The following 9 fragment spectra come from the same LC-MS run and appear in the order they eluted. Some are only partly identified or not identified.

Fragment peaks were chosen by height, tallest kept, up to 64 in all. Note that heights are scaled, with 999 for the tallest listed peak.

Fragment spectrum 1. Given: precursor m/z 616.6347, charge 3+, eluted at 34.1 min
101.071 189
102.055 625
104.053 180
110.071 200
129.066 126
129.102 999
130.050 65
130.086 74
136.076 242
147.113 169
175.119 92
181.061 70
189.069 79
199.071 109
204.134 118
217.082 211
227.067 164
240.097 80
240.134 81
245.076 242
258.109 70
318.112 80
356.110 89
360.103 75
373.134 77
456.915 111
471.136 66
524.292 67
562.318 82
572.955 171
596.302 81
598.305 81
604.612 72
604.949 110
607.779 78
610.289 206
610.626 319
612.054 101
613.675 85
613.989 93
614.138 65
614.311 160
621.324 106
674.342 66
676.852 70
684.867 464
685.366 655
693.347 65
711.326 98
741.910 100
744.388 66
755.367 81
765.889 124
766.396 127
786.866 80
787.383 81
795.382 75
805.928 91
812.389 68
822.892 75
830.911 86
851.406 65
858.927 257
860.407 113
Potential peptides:
1. MGEYKDYAAEKTKEGK (0.90)
Molecular formula: C80H126N20O28S; Residues whose order the peaks leave open: Y4-K11, T12-E14
Marked peaks:
- y1, 147.113
- y2, 204.134
- y5, 562.318
- y13++, 765.889
- y15++, 858.927
- y15+++, 572.955
- b2, 189.069
- b3, 318.112
- y1-H2O, 129.102
- y1-NH3, 130.086
- parent-H2O+++, 610.626
- Imm-E, 102.055
- Imm-M, 104.053
- Imm-Y, 136.076
- y13++ M+1, 766.396

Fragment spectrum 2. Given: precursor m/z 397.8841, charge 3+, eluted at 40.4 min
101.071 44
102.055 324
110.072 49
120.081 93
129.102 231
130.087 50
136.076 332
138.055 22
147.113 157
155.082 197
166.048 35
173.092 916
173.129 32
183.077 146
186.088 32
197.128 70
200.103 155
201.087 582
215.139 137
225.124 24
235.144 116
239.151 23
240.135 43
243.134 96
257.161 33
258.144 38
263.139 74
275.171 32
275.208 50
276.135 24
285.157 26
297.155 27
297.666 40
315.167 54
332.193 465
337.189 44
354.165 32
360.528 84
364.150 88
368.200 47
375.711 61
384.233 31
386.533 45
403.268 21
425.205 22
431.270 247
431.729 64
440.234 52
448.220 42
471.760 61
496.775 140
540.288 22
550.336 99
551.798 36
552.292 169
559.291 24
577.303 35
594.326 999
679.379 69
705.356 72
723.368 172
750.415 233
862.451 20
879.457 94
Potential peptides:
1. AQLEAEFQKK (0.99)
Molecular formula: C53H86N14O17; Residues whose order the peaks leave open: A1-Q2
Marked peaks:
- y1, 147.113
- y2, 275.208
- y3, 403.268
- y4, 550.336
- y5, 679.379
- y6, 750.415
- y6++, 375.711
- y7, 879.457
- y7++, 440.234
- y8++, 496.775
- b2, 200.103
- y1-H2O, 129.102
- y1-NH3, 130.087
- y9-H2O++, 551.798
- y9-NH3++, 552.292
- b2-NH3, 183.077
- b4-NH3, 425.205
- Imm-Q, 101.071
- Imm-E, 102.055
- Imm-F, 120.081

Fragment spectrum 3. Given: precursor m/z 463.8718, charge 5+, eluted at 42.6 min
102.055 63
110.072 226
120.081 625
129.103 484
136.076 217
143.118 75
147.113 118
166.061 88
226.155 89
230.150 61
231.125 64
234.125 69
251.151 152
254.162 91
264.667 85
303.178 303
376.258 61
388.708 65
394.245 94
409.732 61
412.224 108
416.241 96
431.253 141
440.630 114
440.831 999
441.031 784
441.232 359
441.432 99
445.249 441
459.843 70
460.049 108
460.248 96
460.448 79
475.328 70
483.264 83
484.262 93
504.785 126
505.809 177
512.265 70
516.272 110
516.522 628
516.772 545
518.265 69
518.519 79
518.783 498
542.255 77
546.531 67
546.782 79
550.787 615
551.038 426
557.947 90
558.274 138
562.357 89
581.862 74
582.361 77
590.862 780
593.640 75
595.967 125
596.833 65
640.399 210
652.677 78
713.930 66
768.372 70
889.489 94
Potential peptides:
1. APKHPSTGLFVGLNKGHVVTKK (0.90)
Molecular formula: C106H175N31O27; Residues whose order the peaks leave open: A1-G8, N14-V18, T20-K21
Marked peaks:
- y1, 147.113
- y3, 376.258
- y4, 475.328
- y9++, 505.809
- y10++, 562.357
- y11++, 590.862
- y11+++, 394.245
- y12++, 640.399
- y13++, 713.930
- b8++, 388.708
- b9, 889.489
- b9++, 445.249
- b10++, 518.783
- b12++, 596.833
- y1-H2O, 129.103
- y11-H2O++, 581.862
- b4-H2O, 416.241
- Imm-H, 110.072
- Imm-F, 120.081
- y11-H2O++ M+1, 582.361

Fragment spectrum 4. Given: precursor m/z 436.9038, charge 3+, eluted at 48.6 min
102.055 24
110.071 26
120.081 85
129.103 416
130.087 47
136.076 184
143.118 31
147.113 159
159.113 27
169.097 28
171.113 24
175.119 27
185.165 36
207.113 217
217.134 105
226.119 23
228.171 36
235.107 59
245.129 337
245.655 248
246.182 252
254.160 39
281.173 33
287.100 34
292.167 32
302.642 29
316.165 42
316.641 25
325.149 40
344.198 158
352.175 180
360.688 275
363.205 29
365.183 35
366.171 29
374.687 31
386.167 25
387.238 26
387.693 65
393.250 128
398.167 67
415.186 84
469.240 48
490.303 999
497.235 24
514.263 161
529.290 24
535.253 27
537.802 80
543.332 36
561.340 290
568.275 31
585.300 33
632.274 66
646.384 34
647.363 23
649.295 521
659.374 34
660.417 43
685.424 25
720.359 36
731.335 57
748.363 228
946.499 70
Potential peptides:
1. AYKDGNVAPFVK (0.99)
Molecular formula: C61H93N15O17; Residues whose order the peaks leave open: A1-Y2, D4-G5
Marked peaks:
- y1, 147.113
- y2, 246.182
- y3, 393.250
- y4, 490.303
- y4++, 245.655
- y5, 561.340
- y5++, 281.173
- y9, 946.499
- y10++, 537.802
- b2, 235.107
- b3, 363.205
- b5, 535.253
- b6, 649.295
- b6++, 325.149
- b7, 748.363
- b7++, 374.687
- y1-H2O, 129.103
- y1-NH3, 130.087
- y2-H2O, 228.171
- y10-NH3++, 529.290
- b6-NH3, 632.274
- b6-NH3++, 316.641
- b7-NH3, 731.335
- b7-NH3++, 366.171
- a2, 207.113
- internal VA-CO, 143.118
- internal AP, 169.097
- internal VA, 171.113
- internal PF-CO, 217.134
- internal PF, 245.129
- internal DGN, 287.100
- internal YK, 292.167
- internal APF, 316.165
- internal PFV, 344.198
- internal DGNV, 386.167
- Imm-F, 120.081
- Imm-Y, 136.076

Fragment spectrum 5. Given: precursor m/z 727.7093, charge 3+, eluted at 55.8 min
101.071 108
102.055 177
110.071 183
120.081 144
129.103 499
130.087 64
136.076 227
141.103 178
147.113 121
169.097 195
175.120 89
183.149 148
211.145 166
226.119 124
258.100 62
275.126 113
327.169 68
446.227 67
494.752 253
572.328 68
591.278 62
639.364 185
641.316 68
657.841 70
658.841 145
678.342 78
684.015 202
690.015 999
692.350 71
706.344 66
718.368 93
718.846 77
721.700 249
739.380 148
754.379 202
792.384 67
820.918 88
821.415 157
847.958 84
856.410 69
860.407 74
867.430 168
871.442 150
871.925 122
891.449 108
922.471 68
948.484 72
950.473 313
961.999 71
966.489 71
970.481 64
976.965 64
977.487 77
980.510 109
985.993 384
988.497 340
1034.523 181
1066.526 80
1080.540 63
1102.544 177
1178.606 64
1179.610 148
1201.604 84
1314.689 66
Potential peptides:
1. IPAGTTYYLVNPHDHQNLK (0.99)
Molecular formula: C99H149N27O29; Residues whose order the peaks leave open: G4-T5, H15-L18
Marked peaks:
- y1, 147.113
- y5, 639.364
- y6, 754.379
- y7, 891.449
- y7++, 446.227
- y8, 988.497
- y8++, 494.752
- y9, 1102.544
- y10, 1201.604
- y11, 1314.689
- y11++, 657.841
- y12++, 739.380
- y13++, 820.918
- y14++, 871.442
- y16++, 950.473
- y17++, 985.993
- y18++, 1034.523
- y18+++, 690.015
- b2, 211.145
- b8, 867.430
- b9, 980.510
- y1-H2O, 129.103
- y1-NH3, 130.087
- y8-H2O, 970.481
- y17-H2O++, 976.965
- y17-NH3++, 977.487
- a2, 183.149
- parent-H2O+++, 721.700
- internal PA-CO, 141.103
- internal PA, 169.097
- internal PAG, 226.119
- internal PAGT, 327.169
- internal PAGTTY, 591.278
- Imm-Q, 101.071
- Imm-H, 110.071
- Imm-Y, 136.076
- y13++ M+1, 821.415

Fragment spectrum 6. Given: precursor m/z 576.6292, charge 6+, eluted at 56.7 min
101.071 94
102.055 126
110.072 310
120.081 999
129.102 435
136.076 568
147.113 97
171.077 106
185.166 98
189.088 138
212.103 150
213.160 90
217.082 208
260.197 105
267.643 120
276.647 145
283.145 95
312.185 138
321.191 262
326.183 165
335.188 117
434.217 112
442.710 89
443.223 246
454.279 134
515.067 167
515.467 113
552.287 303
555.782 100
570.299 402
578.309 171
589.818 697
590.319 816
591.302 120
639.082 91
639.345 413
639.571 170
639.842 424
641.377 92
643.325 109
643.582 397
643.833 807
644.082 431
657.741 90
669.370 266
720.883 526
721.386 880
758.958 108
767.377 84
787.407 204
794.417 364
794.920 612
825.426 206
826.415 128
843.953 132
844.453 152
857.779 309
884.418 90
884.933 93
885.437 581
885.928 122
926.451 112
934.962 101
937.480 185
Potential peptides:
1. TGRGPTVTDPNTEKQGEVFYVPRDENLGHLK (0.90)
Molecular formula: C150H236N44O50; Residues whose order the peaks leave open: T1-T6, T8-D9, P10-E17, P22-L27, G28-H29
Marked peaks:
- y1, 147.113
- y2, 260.197
- y4, 454.279
- y10++, 589.818
- y11++, 639.345
- y12++, 720.883
- y13++, 794.417
- y14++, 843.953
- b6, 570.299
- b7, 669.370
- b7++, 335.188
- b9, 885.437
- b9++, 443.223
- b17++, 884.933
- y1-H2O, 129.102
- b6-H2O, 552.287
- b6-H2O++, 276.647
- b7-H2O++, 326.183
- b9-H2O++, 434.217
- a7, 641.377
- internal TD-CO, 189.088
- internal PN, 212.103
- internal TD, 217.082
- Imm-Q, 101.071
- Imm-E, 102.055
- Imm-H, 110.072
- Imm-F, 120.081
- Imm-Y, 136.076
- y10++ M+1, 590.319
- y11++ M+1, 639.842
- y12++ M+1, 721.386
- y13++ M+1, 794.920
- y14++ M+1, 844.453

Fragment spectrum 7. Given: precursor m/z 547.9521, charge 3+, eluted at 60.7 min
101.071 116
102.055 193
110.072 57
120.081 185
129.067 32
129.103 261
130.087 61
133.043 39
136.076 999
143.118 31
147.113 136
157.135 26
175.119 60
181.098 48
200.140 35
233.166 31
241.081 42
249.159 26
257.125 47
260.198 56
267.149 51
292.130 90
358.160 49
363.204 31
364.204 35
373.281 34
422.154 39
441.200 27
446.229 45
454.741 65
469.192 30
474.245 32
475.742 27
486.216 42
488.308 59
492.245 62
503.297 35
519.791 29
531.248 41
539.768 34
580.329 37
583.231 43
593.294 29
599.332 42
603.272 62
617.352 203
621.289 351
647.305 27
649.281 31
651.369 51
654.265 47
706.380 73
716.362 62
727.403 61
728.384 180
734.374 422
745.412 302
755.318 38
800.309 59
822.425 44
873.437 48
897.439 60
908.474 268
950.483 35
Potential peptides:
1. KAYEEIYQEDLIK (0.99)
Molecular formula: C75H116N16O25; Residues whose order the peaks leave open: K1-A2
Marked peaks:
- y1, 147.113
- y2, 260.198
- y3, 373.281
- y4, 488.308
- y5, 617.352
- y6, 745.412
- y7, 908.474
- y7++, 454.741
- b2, 200.140
- b3, 363.204
- b4, 492.245
- b5, 621.289
- b6, 734.374
- b7, 897.439
- y1-H2O, 129.103
- y1-NH3, 130.087
- y6-H2O, 727.403
- y6-NH3, 728.384
- y6-H2O++, 364.204
- y7-NH3++, 446.229
- b6-H2O, 716.362
- a5, 593.294
- a6, 706.380
- internal YQ, 292.130
- internal EDL, 358.160
- internal YEE, 422.154
- Imm-Q, 101.071
- Imm-E, 102.055
- Imm-Y, 136.076

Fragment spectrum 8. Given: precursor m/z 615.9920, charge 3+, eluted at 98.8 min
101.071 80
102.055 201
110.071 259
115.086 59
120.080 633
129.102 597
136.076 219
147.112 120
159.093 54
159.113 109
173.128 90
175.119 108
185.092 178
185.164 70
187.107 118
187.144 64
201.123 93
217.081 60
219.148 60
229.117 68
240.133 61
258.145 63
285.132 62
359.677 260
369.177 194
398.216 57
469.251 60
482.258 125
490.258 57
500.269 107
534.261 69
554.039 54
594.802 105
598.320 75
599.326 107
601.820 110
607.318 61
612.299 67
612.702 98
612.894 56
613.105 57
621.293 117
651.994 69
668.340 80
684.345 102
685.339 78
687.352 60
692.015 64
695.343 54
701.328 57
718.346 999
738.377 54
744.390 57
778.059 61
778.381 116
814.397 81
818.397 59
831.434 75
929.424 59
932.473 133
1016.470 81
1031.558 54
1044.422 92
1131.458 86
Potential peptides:
1. [Acetyl]-AATTLVSEVTLPSSSGQR (0.99)
Molecular formula: C77H132N22O30; Residues whose order the peaks leave open: A1-A2, T3-L5, V6-V9, S14-Q17
Marked peaks:
- y1, 175.119
- y5, 534.261
- y6, 621.293
- y7, 718.346
- y7++, 359.677
- y8, 831.434
- y9, 932.473
- b2, 185.092
- b5, 500.269
- y8-NH3, 814.397
- b4-H2O, 369.177
- b5-H2O, 482.258
- a3, 258.145
- Imm-Q, 101.071
- Imm-E, 102.055

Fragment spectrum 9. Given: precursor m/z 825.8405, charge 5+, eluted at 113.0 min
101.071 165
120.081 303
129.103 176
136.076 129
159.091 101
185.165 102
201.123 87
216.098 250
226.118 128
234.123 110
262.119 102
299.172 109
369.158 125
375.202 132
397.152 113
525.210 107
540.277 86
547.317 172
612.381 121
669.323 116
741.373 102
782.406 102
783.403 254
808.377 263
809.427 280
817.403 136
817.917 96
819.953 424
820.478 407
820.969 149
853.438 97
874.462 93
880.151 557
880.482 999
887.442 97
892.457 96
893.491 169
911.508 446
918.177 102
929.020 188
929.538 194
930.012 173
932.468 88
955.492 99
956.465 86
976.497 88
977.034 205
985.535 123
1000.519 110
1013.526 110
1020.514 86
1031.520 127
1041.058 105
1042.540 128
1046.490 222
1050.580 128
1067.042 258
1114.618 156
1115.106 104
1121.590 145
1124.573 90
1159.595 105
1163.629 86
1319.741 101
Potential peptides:
1. NFLAGSQDNVISQIPSQVQELAFPGSAQAVEKLLKNQR (0.60)
2. something unlisted (0.40)
Marked peaks:
- y15++, 819.953
- y16++, 893.491
- y17++, 929.020
- y21++, 1163.629
- y24++, 1319.741
- y24+++, 880.151
- b2, 262.119
- b3, 375.202
- b10, 1046.490
- b11, 1159.595
- y18-NH3++, 977.034
- y19-H2O++, 1041.058
- a2, 234.123
- internal AGS, 216.098
- internal QAV, 299.172
- internal PSQVQ, 540.277
- internal PSQVQE, 669.323
- Imm-Q, 101.071
- Imm-F, 120.081
- y24+++ M+1, 880.482

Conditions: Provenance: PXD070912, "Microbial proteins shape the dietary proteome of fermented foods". Conditions of this sample: material: tempeh; extract: SDS lysate, S-Trap tryptic peptides. Proteins were cut into peptides with trypsin. Peptides were fragmented with HCD and the spectra were recorded on Orbitrap Exploris 480.